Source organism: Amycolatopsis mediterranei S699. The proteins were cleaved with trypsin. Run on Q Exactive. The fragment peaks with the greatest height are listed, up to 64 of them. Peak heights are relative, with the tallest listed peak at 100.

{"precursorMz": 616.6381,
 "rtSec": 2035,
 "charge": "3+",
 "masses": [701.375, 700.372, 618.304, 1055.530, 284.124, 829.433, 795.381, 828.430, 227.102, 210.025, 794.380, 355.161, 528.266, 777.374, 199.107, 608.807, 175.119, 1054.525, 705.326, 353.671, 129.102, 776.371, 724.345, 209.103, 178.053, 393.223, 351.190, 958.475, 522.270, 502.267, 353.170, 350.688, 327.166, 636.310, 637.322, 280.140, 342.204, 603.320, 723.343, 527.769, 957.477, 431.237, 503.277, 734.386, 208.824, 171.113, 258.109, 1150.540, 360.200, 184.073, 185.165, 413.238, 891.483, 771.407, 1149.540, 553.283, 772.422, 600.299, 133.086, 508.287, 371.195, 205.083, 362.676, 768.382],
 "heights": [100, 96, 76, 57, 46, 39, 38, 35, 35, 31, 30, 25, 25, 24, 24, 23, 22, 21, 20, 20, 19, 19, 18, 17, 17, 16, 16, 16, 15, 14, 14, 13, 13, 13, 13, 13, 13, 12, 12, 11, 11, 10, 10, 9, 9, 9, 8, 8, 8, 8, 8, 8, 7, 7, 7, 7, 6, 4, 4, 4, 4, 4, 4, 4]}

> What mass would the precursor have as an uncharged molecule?
First m/z − 1.00728, then × 3: 1846.892 Da.

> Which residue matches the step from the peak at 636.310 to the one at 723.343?
The peaks are 87.033 apart, matching serine (S) with residue mass 87.032.

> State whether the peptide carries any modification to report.
No, none.

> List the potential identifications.
1. HAALENSAPEGAPTAAGGAR: very high

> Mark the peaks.
int PT-CO at 171.113, y1 at 175.119, int PT at 199.107, b2 at 209.103, int PE at 227.102, int EGA at 258.109, b3 at 280.140, int PEG at 284.124, int GAPT at 327.166, y8²⁺ at 350.688, b7-H2O²⁺ at 353.170, int APEG at 355.161, y4 at 360.200, b4 at 393.223, y5 at 431.237, y6 at 502.267, b5 at 522.270, y12²⁺ at 527.769, y7 at 603.320, b6-H2O at 618.304, b6 at 636.310, y8 at 700.372, b7-H2O at 705.326, b7 at 723.343, y9 at 771.407, b8-H2O at 776.371, b8 at 794.380, y10 at 828.430, y11 at 957.477, y12 at 1054.525